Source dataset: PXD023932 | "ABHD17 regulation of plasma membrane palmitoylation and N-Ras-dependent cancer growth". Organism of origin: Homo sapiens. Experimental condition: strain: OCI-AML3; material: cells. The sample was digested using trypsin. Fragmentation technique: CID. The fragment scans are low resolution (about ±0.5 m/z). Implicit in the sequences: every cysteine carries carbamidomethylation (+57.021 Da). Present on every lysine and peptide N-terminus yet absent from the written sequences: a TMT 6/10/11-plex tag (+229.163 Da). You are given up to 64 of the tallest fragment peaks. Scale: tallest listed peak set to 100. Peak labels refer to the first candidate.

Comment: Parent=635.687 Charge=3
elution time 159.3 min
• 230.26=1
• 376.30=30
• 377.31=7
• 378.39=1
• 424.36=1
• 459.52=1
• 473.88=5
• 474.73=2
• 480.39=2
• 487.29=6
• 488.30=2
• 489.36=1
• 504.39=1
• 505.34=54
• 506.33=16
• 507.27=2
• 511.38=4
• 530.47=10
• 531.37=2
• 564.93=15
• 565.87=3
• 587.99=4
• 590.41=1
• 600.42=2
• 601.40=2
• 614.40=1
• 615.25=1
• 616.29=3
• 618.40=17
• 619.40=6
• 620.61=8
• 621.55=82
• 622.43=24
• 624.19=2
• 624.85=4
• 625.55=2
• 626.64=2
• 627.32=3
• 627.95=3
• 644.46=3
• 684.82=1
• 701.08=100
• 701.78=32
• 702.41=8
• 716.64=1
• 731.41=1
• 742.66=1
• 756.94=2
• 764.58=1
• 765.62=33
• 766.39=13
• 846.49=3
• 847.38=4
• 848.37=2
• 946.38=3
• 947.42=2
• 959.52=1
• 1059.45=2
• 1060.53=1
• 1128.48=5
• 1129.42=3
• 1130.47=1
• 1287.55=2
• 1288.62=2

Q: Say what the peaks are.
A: 376.30 (y1) | 377.31 (y1 iso1) | 473.88 (b6++) | 480.39 (y6++) | 487.29 (y2-H2O) | 488.30 (y2-H2O iso1) | 505.34 (y2) | 506.33 (y2 iso1) | 530.47 (b7++) | 618.40 (y3) | 619.40 (y3 iso1) | 701.08 (b10++) | 765.62 (b11++) | 846.49 (y5) | 847.38 (b5) | 848.37 (b5 iso1) | 946.38 (b6) | 947.42 (b6 iso1) | 1059.45 (b7) | 1060.53 (b7 iso1)

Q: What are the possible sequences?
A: DICNDVLS[Formyl]LLEK
Estimated probability: 0.90
Lower-ranked matches: n/a

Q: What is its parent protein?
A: 14-3-3 protein zeta/delta (YWHAZ, P63104), residues 92 to 103.

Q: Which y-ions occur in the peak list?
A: y1, y2, y3, y5 and y6.

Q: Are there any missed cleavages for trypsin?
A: No missed cleavages.